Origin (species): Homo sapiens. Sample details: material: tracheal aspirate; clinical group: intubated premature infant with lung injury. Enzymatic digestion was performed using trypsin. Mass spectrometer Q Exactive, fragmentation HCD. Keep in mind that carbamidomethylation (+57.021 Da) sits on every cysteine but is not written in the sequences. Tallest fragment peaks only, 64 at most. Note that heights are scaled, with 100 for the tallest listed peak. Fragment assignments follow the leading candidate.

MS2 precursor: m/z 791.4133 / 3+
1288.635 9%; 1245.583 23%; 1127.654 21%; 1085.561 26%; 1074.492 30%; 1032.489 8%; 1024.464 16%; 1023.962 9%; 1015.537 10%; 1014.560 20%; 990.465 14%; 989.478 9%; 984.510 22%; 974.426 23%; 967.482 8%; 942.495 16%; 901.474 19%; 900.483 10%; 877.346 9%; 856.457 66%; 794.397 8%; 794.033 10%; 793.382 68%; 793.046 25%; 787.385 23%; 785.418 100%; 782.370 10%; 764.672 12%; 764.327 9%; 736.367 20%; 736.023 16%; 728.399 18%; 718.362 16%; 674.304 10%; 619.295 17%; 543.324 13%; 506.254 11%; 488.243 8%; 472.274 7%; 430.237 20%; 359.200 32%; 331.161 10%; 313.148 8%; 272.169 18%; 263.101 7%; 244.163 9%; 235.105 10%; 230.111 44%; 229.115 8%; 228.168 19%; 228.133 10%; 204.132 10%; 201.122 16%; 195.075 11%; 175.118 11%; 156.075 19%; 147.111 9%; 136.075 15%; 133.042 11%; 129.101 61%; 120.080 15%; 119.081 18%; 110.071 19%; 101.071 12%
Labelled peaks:
Imm-Q: 101.071
Imm-F: 120.080
Imm-C(cam): 133.042
y1: 175.118
b4-NH3++: 228.133
b2: 228.168
y2: 272.169
y3: 359.200
y4: 430.237
y5: 543.324
PFTEAQ internal: 674.304
y7: 728.399
y8: 785.418
b14++: 794.397
y9: 856.457
b8: 901.474
y10-NH3: 967.482
y10: 984.510
b9: 1014.560
y11: 1085.561
y12: 1245.583
Top hit: VKPFTEAQLLCTQAGGQLASPR
Assignment confidence: very strong
PTMs: only the fixed ones
Theoretical neutral mass: 2371.2318 Da
Precursor mass error: -5.8 ppm
Intensity explained: 40%
Protein match: Pulmonary surfactant-associated protein D (SFTPD, P35247)
Residues: 271-292
Protein's organism: Homo sapiens